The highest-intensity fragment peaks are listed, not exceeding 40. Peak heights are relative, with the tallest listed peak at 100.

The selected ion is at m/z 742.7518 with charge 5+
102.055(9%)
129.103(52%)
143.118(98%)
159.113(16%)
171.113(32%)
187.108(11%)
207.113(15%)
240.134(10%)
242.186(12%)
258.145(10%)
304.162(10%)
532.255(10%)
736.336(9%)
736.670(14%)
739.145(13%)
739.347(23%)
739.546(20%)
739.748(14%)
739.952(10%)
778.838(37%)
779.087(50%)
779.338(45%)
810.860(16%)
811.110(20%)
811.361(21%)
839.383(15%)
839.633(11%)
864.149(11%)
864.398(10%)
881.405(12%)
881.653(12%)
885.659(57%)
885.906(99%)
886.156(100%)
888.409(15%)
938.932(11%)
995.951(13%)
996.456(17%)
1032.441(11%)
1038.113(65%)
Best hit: GLSVIKPPTDEQQQRPQEEEEEEEDEKPQC[Carbamidomethyl]K (weak, 60%)
Measured neutral mass: 3708.723 Da
Interpreted peaks: 102.06 is imm E, 129.10 is y1-H2O+, 143.12 is a2+, 171.11 is b2+, 240.13 is b3-H2O+, 258.15 is b3+, 532.26 is y4+, 739.15 is p-H2O^5, 739.35 is p-NH3^5, 739.55 is p-NH3^5 13C, 739.75 is p-NH3^5 13C2, 739.95 is p-NH3^5 13C3, 1038.11 is y25+++

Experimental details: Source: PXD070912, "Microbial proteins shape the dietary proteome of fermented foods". Recorded for this sample: material: tempeh; extract: SDS lysate, S-Trap tryptic peptides. For digestion, trypsin was used. The peptide ions were fragmented by HCD; the mass spectrometer was Orbitrap Exploris 480.